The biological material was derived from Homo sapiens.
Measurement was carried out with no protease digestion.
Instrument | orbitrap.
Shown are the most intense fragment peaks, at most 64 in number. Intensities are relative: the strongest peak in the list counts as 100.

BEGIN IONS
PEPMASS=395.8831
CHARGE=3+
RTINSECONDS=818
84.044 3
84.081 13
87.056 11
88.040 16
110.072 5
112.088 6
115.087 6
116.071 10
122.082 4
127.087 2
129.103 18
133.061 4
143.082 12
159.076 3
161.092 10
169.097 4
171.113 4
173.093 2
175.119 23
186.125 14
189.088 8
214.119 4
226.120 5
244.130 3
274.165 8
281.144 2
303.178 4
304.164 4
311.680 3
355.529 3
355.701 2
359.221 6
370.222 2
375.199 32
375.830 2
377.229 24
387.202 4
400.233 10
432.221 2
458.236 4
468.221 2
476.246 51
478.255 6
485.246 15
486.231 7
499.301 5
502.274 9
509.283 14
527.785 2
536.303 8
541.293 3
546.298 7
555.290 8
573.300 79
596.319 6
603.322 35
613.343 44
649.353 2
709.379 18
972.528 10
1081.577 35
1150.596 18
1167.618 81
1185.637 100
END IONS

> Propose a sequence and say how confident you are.
NVRDKPTAER (confident, 99%)

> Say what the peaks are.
[(175.119, "y1+"), (304.164, "y2+"), (375.199, "y3+"), (476.246, "y4+"), (573.300, "y5+"), (972.528, "y8+"), (536.303, "y9++"), (214.119, "b2+"), (370.222, "b3+"), (485.246, "b4+"), (613.343, "b5+"), (355.701, "b6++"), (458.236, "y4-H2O+"), (555.290, "y5-H2O+"), (478.255, "y8-NH3++"), (527.785, "y9-NH3++"), (468.221, "b4-NH3+"), (596.319, "b5-NH3+"), (87.056, "a1+"), (186.125, "a2+"), (1185.637, "p+"), (400.233, "RDK internal"), (499.301, "VRDK internal"), (84.044, "E-H2O immonium"), (84.081, "K-NH3 immonium"), (88.040, "D immonium"), (112.088, "R-NH3 immonium")]

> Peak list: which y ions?
y1, y2, y3, y4, y5, y8 and y9.

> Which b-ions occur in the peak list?
b2, b3, b4, b5 and b6.

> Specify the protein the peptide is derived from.
Cytohesin-3 (CYTH3, O43739), residues 208 to 217.

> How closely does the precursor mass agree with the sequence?
Taking 395.8827 as the calculated m/z, the error equals +1.1 ppm.